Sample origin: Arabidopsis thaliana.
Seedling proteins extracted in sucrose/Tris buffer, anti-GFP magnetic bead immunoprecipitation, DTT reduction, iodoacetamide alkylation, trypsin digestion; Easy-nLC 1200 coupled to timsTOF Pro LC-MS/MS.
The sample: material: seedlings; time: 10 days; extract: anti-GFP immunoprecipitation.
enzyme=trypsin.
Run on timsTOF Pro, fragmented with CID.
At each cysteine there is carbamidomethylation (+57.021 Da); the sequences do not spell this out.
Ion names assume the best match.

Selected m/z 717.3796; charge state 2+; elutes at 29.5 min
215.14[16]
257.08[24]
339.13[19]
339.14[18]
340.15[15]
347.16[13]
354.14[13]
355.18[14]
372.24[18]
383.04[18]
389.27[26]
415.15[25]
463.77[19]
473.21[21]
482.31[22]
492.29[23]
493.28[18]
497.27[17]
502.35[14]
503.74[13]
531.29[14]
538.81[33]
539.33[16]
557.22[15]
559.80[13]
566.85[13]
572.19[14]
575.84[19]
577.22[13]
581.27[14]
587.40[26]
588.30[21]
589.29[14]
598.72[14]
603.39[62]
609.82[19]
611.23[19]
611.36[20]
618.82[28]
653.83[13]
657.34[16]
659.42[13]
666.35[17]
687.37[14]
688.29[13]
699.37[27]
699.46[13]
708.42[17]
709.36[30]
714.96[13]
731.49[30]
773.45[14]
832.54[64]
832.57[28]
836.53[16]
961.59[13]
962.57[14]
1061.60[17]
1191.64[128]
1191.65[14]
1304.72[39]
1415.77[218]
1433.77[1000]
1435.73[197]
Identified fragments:
a2	215.14
b3-H2O	340.15
y3-NH3	372.24
y4	502.35
y9++	538.81
y5	603.39
y6	731.49
y7	832.54
y8	961.59
y10	1191.64
y11	1304.72
precursor	1433.77
Ranking:
1. EIDDETKTLTLR	fairly high
Modified residues: none; Chemical formula: C60H104N16O24; Calculated mass: 1432.7409 Da; Error: +2.6 ppm; Share of listed intensity explained: 52%